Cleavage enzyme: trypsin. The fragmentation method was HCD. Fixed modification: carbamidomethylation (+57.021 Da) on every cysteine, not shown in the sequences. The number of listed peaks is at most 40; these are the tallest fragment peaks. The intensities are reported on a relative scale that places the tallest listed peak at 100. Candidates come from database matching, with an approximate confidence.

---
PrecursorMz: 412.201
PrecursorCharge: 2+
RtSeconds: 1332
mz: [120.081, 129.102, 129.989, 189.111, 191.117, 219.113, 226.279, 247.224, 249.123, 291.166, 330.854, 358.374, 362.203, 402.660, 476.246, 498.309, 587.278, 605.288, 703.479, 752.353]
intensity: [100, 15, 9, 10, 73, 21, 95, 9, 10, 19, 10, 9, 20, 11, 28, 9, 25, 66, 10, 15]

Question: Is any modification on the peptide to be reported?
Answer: No, nothing to report.

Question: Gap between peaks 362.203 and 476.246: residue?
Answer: A difference of 114.043 is observed; it matches asparagine (N), residue mass 114.043.

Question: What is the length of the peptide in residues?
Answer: Number of residues: 8.

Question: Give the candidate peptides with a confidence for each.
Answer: AFENASGK [99%]

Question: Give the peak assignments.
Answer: 120.081: imm F, 191.117: a2, 605.288: y6, 476.246: y5, 587.278: y6-H2O, 219.113: b2, 362.203: y4, 291.166: y3, 129.102: y1-H2O, 752.353: y7

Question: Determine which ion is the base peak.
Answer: That's imm F at m/z 120.081, in other words the immonium ion of phenylalanine.